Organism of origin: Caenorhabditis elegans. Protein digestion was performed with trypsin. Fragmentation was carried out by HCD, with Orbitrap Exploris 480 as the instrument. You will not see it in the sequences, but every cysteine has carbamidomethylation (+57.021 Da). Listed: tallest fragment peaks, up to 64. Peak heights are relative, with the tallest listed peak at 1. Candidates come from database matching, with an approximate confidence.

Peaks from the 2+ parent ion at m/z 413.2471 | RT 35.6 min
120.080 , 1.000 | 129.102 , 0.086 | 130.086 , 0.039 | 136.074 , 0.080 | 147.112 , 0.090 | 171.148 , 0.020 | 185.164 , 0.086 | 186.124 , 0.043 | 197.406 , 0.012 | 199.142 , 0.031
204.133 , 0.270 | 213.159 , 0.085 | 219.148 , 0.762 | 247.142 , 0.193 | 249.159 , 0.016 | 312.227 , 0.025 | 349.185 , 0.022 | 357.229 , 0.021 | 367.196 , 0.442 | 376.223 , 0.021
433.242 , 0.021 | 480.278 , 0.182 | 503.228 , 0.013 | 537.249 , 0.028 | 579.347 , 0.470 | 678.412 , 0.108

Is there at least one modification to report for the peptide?
No, nothing to report.

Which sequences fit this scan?
FVVLYGK, probability 0.99

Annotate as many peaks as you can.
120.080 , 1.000 immonium F | 129.102 , 0.086 y1-H2O | 130.086 , 0.039 y1-NH3 | 136.074 , 0.080 immonium Y | 147.112 , 0.090 y1 | 171.148 , 0.020 int VV-CO | 185.164 , 0.086 int VL-CO | 186.124 , 0.043 y2-H2O | 197.406 , 0.012 ? | 199.142 , 0.031 int VV
204.133 , 0.270 y2 | 213.159 , 0.085 int VL | 219.148 , 0.762 a2 | 247.142 , 0.193 b2 | 249.159 , 0.016 ? | 312.227 , 0.025 int VVL | 349.185 , 0.022 y3-H2O | 357.229 , 0.021 ? | 367.196 , 0.442 y3 | 376.223 , 0.021 int VLY
433.242 , 0.021 int VLYG | 480.278 , 0.182 y4 | 503.228 , 0.013 ? | 537.249 , 0.028 ? | 579.347 , 0.470 y5 | 678.412 , 0.108 y6

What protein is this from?
DNA repair and recombination protein RAD54-like (rad-54.b, Q9U2S8), residues 24 to 30.

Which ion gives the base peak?
m/z 120.080 = immonium F; the immonium ion of phenylalanine.